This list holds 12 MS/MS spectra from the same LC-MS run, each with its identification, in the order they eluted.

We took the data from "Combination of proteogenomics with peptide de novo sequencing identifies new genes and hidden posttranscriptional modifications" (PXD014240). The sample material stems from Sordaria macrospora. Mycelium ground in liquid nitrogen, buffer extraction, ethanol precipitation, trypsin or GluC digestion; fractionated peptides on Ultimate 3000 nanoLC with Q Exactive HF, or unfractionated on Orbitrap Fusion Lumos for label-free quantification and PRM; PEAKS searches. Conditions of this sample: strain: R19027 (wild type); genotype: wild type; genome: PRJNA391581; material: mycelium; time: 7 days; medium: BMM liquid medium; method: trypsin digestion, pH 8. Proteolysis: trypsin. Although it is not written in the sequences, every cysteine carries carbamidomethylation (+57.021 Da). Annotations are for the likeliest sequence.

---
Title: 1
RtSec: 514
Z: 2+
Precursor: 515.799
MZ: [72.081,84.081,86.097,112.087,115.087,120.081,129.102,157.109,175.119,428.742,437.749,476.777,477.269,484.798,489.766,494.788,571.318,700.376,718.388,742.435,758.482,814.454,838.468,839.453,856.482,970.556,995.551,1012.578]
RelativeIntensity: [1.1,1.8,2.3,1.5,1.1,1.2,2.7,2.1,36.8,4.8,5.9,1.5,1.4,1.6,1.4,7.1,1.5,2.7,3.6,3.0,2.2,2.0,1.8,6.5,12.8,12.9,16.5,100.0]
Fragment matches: 175.119: y1 +R; 571.318: y5; 718.388: y6 +F; 437.749: y7 2+ +R; 856.482: b7; 428.742: b7 2+; 157.109: y1-H2O; 700.376: y6-H2O; 838.468: b7-H2O; 839.453: b7-NH3; 86.097: imm. L/I; 112.087: imm. R-NH3; 120.081: imm. F
Candidates, best first:
#1 RRFPLADR (confidence 0.99)
Mods: none; Protein: Vacuolar protein sorting-associated protein 74 (SMACR_06423, A0A8S8ZB88); Neutral mass: 1029.583 Da; Stretches of unproven order: P4-D7

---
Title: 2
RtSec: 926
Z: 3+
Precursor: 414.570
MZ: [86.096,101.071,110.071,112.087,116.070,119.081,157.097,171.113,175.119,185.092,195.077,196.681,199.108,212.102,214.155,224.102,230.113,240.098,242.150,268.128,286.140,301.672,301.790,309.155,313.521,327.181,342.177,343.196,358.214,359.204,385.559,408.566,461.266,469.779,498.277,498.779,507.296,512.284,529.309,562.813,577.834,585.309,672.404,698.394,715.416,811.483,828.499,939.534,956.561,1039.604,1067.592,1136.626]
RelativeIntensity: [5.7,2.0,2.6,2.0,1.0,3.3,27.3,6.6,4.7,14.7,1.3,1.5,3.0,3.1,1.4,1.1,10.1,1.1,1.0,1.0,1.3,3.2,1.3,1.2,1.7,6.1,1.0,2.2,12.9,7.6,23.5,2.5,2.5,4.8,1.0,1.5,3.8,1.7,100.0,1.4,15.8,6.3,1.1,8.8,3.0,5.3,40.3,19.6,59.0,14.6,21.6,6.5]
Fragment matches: 175.119: y1 +R; 359.204: y3 +PS; 301.672: y5 2+ +SR; 715.416: y6 +L; 358.214: y6 2+; 828.499: y7 +I; 956.561: y8 +Q; 529.309: y9 2+ +T; 577.834: y10 2+ +P; 385.559: y10 3+; 185.092: b2 +SP; 286.140: b3 +T; 1067.592: b10; 342.177: y3-NH3; 498.277: y4-NH3; 585.309: y5-NH3; 698.394: y6-NH3; 811.483: y7-NH3; 939.534: y8-NH3; 469.779: y8-H2O 2+; 1039.604: y9-H2O; 268.128: b3-H2O; 157.097: a2; 408.566: prec-H2O 3+; 171.113: int PT-CO; 199.108: int PT; 212.102: int TQ-H2O; 214.155: int QI-CO; 230.113: int TQ; 242.150: int QI; 343.196: int TQI; 86.096: imm. L/I; 101.071: imm. Q; 112.087: imm. R-NH3
Candidates, best first:
#1 SPTQILSRPSR (confidence 0.99)
Mods: none; Protein: VPS9 domain-containing protein (SMACR_04942, A0A8S8ZCM2); Neutral mass: 1240.688 Da; Stretches of unproven order: S7-R8, P9-S10

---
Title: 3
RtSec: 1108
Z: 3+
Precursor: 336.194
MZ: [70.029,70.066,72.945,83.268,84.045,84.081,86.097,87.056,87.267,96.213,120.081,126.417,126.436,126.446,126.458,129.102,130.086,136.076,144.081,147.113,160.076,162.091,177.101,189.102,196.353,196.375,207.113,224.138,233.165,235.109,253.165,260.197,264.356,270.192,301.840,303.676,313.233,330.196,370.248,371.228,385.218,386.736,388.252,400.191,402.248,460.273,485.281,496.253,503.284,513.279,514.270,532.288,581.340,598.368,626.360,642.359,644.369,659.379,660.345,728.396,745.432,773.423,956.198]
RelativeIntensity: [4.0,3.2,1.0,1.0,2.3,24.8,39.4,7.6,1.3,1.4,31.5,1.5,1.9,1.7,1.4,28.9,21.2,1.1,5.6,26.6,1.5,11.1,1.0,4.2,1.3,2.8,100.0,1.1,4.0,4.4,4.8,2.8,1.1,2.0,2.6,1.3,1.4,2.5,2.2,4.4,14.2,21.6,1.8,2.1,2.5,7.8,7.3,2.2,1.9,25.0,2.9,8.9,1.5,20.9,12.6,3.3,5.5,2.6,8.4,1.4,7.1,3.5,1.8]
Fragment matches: 147.113: y1 +K; 260.197: y2 +L; 388.252: y3 +Q; 503.284: y4 +D; 659.379: y5 +R; 330.196: y5 2+; 386.736: y6 2+ +I; 460.273: y7 2+ +F; 235.109: b2 +SF; 129.102: y1-H2O; 130.086: y1-NH3; 370.248: y3-H2O; 371.228: y3-NH3; 642.359: y5-NH3; 207.113: a2; 270.192: int IR; 385.218: int IRD; 400.191: int RDQ; 513.279: int IRDQ; 532.288: int FIRD; 84.045: imm. Q-NH3; 84.081: imm. K-NH3; 86.097: imm. L/I; 120.081: imm. F
Candidates, best first:
#1 SFIRDQLK (confidence 0.99)
Mods: none; Protein: Phenol 2-monooxygenase (SMACR_06784, A0A8S8ZNQ0); Neutral mass: 1005.560 Da; Stretches of unproven order: none

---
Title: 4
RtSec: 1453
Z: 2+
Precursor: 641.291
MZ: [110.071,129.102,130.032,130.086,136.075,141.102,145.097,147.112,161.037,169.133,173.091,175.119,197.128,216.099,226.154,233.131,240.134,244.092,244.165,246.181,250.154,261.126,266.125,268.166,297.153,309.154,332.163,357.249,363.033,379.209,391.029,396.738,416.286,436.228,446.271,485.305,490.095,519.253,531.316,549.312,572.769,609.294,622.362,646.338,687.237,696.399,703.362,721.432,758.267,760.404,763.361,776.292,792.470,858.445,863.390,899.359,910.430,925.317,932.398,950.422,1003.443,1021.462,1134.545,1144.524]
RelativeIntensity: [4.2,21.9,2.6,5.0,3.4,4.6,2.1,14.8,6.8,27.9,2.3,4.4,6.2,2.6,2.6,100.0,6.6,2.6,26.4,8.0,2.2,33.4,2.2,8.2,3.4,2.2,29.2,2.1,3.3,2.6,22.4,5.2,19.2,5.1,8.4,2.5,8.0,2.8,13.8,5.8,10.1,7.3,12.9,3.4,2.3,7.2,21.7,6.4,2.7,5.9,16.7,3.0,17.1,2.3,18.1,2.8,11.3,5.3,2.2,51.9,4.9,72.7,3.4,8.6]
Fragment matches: 147.112: y1 +K; 246.181: y2 +V; 416.286: y4 +GL; 531.316: y5 +D; 646.338: y6 +D; 703.362: y7 +G; 863.390: y8 +C; 950.422: y9 +S; 1021.462: y10 +A; 1134.545: y11 +I; 261.126: b2 +M[+15.9949]I; 332.163: b3 +A; 129.102: y1-H2O; 130.086: y1-NH3; 1003.443: y10-H2O; 197.128: b2-CH4SO; 268.166: b3-CH4SO; 233.131: a2; 609.294: prec-CH4SO 2+
Candidates, best first:
#1 M[+15.9949]IASCGDDGLVK (confidence 0.90)
Mods: oxidation on M1; Protein: CTLH domain-containing protein (SMACR_04484, A0A8S9A2Z3); Neutral mass: 1280.567 Da; Stretches of unproven order: G9-L10

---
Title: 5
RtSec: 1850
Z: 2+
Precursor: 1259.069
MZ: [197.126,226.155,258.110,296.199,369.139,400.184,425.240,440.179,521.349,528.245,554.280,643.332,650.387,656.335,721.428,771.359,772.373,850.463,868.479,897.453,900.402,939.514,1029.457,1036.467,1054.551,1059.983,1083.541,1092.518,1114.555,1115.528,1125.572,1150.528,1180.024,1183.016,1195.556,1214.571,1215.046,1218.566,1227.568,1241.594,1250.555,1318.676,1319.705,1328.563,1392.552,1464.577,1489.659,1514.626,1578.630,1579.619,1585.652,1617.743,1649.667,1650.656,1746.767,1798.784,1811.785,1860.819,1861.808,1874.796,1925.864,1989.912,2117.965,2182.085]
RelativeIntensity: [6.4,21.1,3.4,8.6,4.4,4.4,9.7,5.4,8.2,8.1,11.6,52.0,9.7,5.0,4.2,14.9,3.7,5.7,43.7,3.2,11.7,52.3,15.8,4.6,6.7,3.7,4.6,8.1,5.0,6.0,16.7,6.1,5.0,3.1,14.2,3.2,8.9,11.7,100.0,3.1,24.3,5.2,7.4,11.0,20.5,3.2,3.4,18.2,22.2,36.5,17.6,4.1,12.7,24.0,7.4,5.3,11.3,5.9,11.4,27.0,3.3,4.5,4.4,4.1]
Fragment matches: 643.332: y6; 868.479: y8 +PK; 939.514: y9 +A; 1054.551: y10 +D; 1125.572: y11 +A; 1617.743: y15; 1746.767: y16 +E; 1861.808: y17 +D; 1989.912: y18 +K; 2117.965: y20 +GA; 400.184: b4; 528.245: b6 +GA; 656.335: b7 +K; 771.359: b8 +D; 900.402: b9 +E; 1029.457: b10 +E; 1392.552: b13 +M[+15.9949]TD; 1578.630: b15 +AD; 1649.667: b16 +A; 1874.796: b18 +PK; 850.463: y8-H2O; 1215.046: y23-NH3 2+; 440.179: b5-NH3; 1328.563: b13-CH4SO; 1514.626: b15-CH4SO; 1250.555: prec-NH3 2+; 226.155: int PK; 258.110: int QE; 296.199: int PVV; 425.240: int PVVE; 521.349: int PKPVV; 554.280: int PVVEE; 650.387: int PKPVVE; 1650.656: b16 isotope
Candidates, best first:
#1 AAQEGAKDEEM[+15.9949]TDADAPKPVVEEA (confidence 0.90)
Mods: oxidation on M11; Protein: Heat shock protein Hsp88 (SMACR_01721, A0A8S8ZYJ1); Neutral mass: 2516.123 Da; Stretches of unproven order: A1-E4, G5-A6, M11-D13, P17-K18, P19-A24

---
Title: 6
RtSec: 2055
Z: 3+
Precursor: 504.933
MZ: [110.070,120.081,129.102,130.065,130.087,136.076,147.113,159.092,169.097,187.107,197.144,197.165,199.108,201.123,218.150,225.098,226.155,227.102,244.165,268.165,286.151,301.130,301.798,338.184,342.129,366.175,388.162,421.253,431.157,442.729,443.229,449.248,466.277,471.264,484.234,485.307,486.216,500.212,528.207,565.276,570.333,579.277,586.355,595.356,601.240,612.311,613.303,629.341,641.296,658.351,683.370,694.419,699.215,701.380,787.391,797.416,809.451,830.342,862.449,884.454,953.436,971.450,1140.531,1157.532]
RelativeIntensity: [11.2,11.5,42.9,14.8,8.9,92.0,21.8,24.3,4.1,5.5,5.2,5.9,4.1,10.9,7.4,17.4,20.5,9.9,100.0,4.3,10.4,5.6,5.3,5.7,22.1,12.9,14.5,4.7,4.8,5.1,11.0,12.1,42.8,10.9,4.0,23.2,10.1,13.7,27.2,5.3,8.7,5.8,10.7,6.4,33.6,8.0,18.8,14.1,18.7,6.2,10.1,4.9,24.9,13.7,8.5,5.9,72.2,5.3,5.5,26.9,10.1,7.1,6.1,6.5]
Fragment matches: 147.113: y1 +K; 244.165: y2 +P; 658.351: y5 +DWI; 787.391: y6 +E; 884.454: y7 +P; 442.729: y7 2+; 466.277: b4; 629.341: b5 +Y; 129.102: y1-H2O; 130.087: y1-NH3; 226.155: y2-H2O; 449.248: b4-NH3; 612.311: b5-NH3; 953.436: b8-NH3; 338.184: int ISH; 342.129: int PED; 388.162: int SHY; 431.157: int EDW; 528.207: int PEDW; 641.296: int PEDWI; 110.070: imm. H; 136.076: imm. Y; 159.092: imm. W
Candidates, best first:
#1 KISHYPEDWIPK (confidence 0.99)
Mods: none; Protein: Glycosyltransferase family 8 protein (SMACR_06656, A0A8S8ZWB6); Neutral mass: 1511.777 Da; Stretches of unproven order: K1-H4, D8-I10

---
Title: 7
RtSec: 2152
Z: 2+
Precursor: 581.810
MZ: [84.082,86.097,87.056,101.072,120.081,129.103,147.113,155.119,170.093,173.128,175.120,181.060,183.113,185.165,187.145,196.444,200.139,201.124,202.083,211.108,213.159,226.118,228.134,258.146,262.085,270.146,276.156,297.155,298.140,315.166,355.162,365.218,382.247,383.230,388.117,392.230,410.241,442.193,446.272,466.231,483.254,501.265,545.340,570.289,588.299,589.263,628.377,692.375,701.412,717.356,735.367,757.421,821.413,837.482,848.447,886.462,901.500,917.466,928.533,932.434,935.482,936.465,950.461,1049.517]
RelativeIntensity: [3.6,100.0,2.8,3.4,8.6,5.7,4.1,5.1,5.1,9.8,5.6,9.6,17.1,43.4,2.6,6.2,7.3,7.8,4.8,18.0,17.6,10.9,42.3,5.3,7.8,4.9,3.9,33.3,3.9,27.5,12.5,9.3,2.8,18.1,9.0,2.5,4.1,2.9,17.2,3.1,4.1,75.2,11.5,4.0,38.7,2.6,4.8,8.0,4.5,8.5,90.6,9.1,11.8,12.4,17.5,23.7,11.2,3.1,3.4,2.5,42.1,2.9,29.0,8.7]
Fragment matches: 147.113: y1 +K; 276.156: y2 +E; 501.265: y4 +PQ; 588.299: y5 +S; 735.367: y6 +F; 848.447: y7 +I; 935.482: y8 +S; 1049.517: y9 +N; 228.134: b2 +LN; 315.166: b3 +S; 129.103: y1-H2O; 258.146: y2-H2O; 483.254: y4-H2O; 570.289: y5-H2O; 717.356: y6-H2O; 917.466: y8-H2O; 211.108: b2-NH3; 297.155: b3-H2O; 298.140: b3-NH3; 410.241: b4-H2O; 200.139: a2; 173.128: int SI-CO; 183.113: int SI-H2O; 201.124: int SI; 202.083: int NS; 226.118: int PQ; 355.162: int PQE; 442.193: int SPQE; 84.082: imm. K-NH3; 86.097: imm. L/I; 87.056: imm. N; 101.072: imm. Q; 120.081: imm. F
Candidates, best first:
#1 LNSIFSPQEK (confidence 0.99)
Mods: none; Protein: Gfd2/YDR514C-like C-terminal domain-containing protein (SMACR_00163, A0A8S8ZIT2); Neutral mass: 1161.605 Da; Stretches of unproven order: P7-Q8
Probably mixed in: LVEEM[+15.9949]VGTIR (2+, m/z 581.81): 175.120: y1; 213.159: b2; 446.272: y4; 545.340: y5; 692.375: y6; 821.413: y7; 950.461: y8

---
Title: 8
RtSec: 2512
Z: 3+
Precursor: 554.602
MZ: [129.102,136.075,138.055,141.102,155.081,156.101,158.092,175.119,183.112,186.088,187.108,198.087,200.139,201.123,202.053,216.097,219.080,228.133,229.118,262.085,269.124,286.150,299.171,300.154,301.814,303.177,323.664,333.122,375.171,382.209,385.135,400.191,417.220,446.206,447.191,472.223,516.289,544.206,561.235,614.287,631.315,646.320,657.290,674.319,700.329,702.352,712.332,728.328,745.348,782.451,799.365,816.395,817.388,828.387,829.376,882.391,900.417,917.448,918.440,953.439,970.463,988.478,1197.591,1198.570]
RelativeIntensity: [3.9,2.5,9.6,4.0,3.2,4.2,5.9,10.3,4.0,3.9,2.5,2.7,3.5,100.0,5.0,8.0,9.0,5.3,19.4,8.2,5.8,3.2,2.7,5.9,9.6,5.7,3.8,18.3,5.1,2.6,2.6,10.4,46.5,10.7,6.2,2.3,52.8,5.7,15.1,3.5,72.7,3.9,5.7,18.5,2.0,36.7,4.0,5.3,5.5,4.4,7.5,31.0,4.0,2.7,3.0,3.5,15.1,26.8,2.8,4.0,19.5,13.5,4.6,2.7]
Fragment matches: 175.119: y1 +R; 303.177: y2 +Q; 417.220: y3 +N; 516.289: y4 +V; 631.315: y5 +D; 702.352: y6 +A; 816.395: y7 +N; 917.448: y8 +T; 988.478: y9 +A; 229.118: b2 +DI; 300.154: b3 +A; 447.191: b4 +M[+15.9949]; 561.235: b5 +N; 674.319: b6 +L; 745.348: b7 +A; 158.092: y1-NH3; 286.150: y2-NH3; 400.191: y3-NH3; 614.287: y5-NH3; 799.365: y7-NH3; 900.417: y8-NH3; 970.463: y9-H2O; 1197.591: y11-H2O; 1198.570: y11-NH3; 544.206: b5-NH3; 657.290: b6-NH3; 728.328: b7-NH3; 828.387: b8-H2O; 829.376: b8-NH3; 201.123: a2; 646.320: a6; 186.088: int NA; 198.087: int TN-H2O; 200.139: int NL-CO; 216.097: int TN; 219.080: int AM[+15.9949]; 228.133: int NL; 262.085: int M[+15.9949]N; 299.171: int NLA; 333.122: int AM[+15.9949]N; 375.171: int M[+15.9949]NL; 446.206: int IAM[+15.9949]N
Candidates, best first:
#1 DIAM[+15.9949]NLATNADVNQR (confidence 0.99)
Mods: oxidation on M4; Protein: Importin N-terminal domain-containing protein (SMACR_03371, A0A8S8ZXC8); Neutral mass: 1660.784 Da; Stretches of unproven order: D1-I2

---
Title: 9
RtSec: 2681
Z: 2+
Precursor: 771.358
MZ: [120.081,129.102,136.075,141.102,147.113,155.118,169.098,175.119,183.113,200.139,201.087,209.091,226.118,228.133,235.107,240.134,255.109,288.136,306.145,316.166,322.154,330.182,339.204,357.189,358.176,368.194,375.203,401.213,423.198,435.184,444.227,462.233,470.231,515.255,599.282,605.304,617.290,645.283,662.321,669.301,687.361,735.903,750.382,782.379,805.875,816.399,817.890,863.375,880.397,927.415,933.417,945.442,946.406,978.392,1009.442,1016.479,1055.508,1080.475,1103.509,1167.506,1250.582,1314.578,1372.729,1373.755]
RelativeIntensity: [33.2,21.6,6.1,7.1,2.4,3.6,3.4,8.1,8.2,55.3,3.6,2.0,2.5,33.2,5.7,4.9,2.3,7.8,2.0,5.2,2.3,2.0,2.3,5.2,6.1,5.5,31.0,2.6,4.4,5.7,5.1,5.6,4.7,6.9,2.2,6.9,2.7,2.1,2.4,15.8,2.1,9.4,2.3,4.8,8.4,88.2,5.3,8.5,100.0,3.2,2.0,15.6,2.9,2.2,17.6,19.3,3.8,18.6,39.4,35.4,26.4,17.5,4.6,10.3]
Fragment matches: 175.119: y1 +R; 322.154: y2 +M[+15.9949]; 669.301: y5 +PSY; 880.397: y7 +PN; 1009.442: y8 +E; 1080.475: y9 +A; 1167.506: y10 +S; 1314.578: y11 +F; 228.133: b2 +NL; 375.203: b3 +F; 462.233: b4 +S; 662.321: b6 +AE; 605.304: y5-CH4SO; 816.399: y7-CH4SO; 863.375: y7-NH3; 945.442: y8-CH4SO; 1016.479: y9-CH4SO; 1103.509: y10-CH4SO; 1250.582: y11-CH4SO; 357.189: b3-H2O; 358.176: b3-NH3; 444.227: b4-H2O; 515.255: b5-H2O; 645.283: b6-NH3; 200.139: a2; 201.087: int AE; 235.107: int FS; 288.136: int FSA-H2O; 306.145: int FSA; 435.184: int FSAE; 120.081: imm. F; 136.075: imm. Y
Candidates, best first:
#1 NLFSAEPNPSYM[+15.9949]R (confidence 0.99)
Mods: oxidation on M12; Protein: Uncharacterized protein (SMACR_02933, A0A8S8ZYJ9); Neutral mass: 1540.701 Da; Stretches of unproven order: N1-L2, P7-N8, P9-Y11

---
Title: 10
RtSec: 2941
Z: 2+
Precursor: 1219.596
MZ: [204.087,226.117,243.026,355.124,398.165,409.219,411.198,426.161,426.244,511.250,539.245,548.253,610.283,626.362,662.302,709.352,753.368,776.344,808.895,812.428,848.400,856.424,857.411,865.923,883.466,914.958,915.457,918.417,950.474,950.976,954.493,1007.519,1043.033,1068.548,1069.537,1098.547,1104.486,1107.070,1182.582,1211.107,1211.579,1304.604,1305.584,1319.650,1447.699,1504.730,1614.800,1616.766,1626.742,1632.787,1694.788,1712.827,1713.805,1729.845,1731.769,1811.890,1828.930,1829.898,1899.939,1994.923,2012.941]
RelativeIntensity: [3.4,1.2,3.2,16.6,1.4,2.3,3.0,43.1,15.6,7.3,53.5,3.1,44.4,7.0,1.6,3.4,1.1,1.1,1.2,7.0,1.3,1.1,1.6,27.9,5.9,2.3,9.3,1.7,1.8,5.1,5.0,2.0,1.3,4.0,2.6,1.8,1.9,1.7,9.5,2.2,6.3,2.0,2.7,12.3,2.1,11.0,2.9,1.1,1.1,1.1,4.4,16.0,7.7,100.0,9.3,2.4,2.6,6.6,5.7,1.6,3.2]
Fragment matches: 426.244: y4; 626.362: y6 +SL; 812.428: y8 +GE; 883.466: y9 +A; 954.493: y10 +A; 1068.548: y11 +N; 1182.582: y12 +N; 1319.650: y13 +H; 1447.699: y14 +Q; 1504.730: y15 +G; 1632.787: y16 +Q; 1729.845: y17 +P; 914.958: y18 2+ +V; 1899.939: y19 +A; 950.474: y19 2+; 355.124: b3 +[-17.0265]-QDQ; 426.161: b4 +A; 539.245: b5 +L; 610.283: b6 +A; 709.352: b7 +V; 1626.742: b16; 2012.941: b20; 409.219: y4-NH3; 1712.827: y17-NH3; 856.424: y17-H2O 2+; 1811.890: y18-NH3; 1994.923: b20-H2O; 398.165: a4; 511.250: a5; 226.117: int PQ; 411.198: int PQGQ; 662.302: int PQGQHN
Candidates, best first:
#1 [-17.0265]-QDQALAVPQGQHNNAAGESLPGPR (confidence 0.99)
Mods: cyclisation to pyroglutamate on the N-terminus; Protein: PPM-type phosphatase domain-containing protein (SMACR_12795, A0A8S8ZX56); Neutral mass: 2437.177 Da; Stretches of unproven order: Q1-Q3, G17-E18, S19-L20, P21-R24

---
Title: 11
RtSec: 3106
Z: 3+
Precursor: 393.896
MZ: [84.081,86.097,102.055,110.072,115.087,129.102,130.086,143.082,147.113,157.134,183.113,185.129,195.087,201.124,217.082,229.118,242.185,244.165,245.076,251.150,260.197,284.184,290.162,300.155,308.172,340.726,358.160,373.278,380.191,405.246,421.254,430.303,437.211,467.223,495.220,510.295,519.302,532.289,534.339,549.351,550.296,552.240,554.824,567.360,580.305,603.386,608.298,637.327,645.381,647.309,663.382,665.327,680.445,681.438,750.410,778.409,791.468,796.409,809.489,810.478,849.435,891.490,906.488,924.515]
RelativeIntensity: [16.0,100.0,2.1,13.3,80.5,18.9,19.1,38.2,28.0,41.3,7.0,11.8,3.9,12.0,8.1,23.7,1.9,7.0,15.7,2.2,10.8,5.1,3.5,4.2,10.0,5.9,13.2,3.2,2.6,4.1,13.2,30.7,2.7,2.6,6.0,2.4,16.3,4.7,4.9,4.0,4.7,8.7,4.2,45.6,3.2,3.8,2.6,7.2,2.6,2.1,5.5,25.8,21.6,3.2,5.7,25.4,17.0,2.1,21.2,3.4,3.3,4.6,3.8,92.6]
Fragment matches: 147.113: y1 +K; 260.197: y2 +L; 373.278: y3 +L; 430.303: y4 +G; 567.360: y5 +H; 284.184: y5 2+; 680.445: y6 +L; 340.726: y6 2+; 809.489: y7 +E; 405.246: y7 2+; 924.515: y8 +D; 519.302: y9 2+ +L; 554.824: y10 2+ +A; 143.082: b2 +AA; 129.102: y1-H2O; 130.086: y1-NH3; 242.185: y2-H2O; 791.468: y7-H2O; 510.295: y9-H2O 2+; 115.087: a2; 157.134: int AL-CO; 185.129: int AL; 195.087: int HG; 201.124: int LD-CO; 217.082: int DE-CO; 229.118: int LD; 245.076: int DE; 251.150: int LH; 300.155: int ALD; 308.172: int LHG; 358.160: int LDE; 380.191: int ELH; 421.254: int LHGL; 437.211: int ELHG; 495.220: int DELH; 84.081: imm. K-NH3; 86.097: imm. L/I; 102.055: imm. E; 110.072: imm. H
Candidates, best first:
#1 AALDELHGLLK (confidence 0.99)
Mods: none; Protein: Prokaryotic-type class I peptide chain release factors domain-containing protein (SMACR_06612, A0A8S8ZM63); Neutral mass: 1178.666 Da; Stretches of unproven order: none

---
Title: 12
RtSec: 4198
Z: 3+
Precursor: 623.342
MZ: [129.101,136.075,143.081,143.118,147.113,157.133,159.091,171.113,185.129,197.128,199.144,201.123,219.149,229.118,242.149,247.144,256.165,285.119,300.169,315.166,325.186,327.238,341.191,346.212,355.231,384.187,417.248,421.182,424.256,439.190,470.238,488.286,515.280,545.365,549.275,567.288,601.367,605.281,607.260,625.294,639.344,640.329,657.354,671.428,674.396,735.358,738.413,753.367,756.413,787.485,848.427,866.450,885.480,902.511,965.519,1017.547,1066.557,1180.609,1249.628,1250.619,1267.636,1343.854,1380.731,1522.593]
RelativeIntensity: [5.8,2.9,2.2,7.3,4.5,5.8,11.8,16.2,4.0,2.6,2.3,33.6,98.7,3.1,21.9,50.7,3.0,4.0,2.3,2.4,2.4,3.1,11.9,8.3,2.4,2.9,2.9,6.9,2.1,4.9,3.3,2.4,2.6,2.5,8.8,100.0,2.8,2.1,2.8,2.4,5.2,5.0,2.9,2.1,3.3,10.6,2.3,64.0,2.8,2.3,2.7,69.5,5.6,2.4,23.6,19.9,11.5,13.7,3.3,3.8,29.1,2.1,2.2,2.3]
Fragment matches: 147.113: y1 +K; 341.191: y3 +GH; 470.238: y4 +E; 567.288: y5 +P; 753.367: y6 +W; 866.450: y7 +I; 965.519: y8 +V; 1066.557: y9 +T; 1180.609: y10 +N; 1267.636: y11 +S; 1380.731: y12 +L; 247.144: b2 +FV; 346.212: b3 +V; 417.248: b4 +A; 488.286: b5 +A; 601.367: b6 +L; 129.101: y1-H2O; 549.275: y5-H2O; 735.358: y6-H2O; 1249.628: y11-H2O; 1250.619: y11-NH3; 885.480: b9-H2O; 219.149: a2; 143.081: int AA; 143.118: int VA-CO; 157.133: int AL-CO; 171.113: int VA; 185.129: int AL; 199.144: int VV; 201.123: int LS; 242.149: int VAA; 256.165: int AAL; 300.169: int IW; 315.166: int LSN; 355.231: int VAAL; 421.182: int PEGH; 159.091: imm. W
Candidates, best first:
#1 FVVAALSNTVIWPEGHK (confidence 0.99)
Mods: none; Protein: Epoxide hydrolase (SMACR_05556, A0A8S8ZTN8); Neutral mass: 1867.004 Da; Stretches of unproven order: F1-V2, G15-H16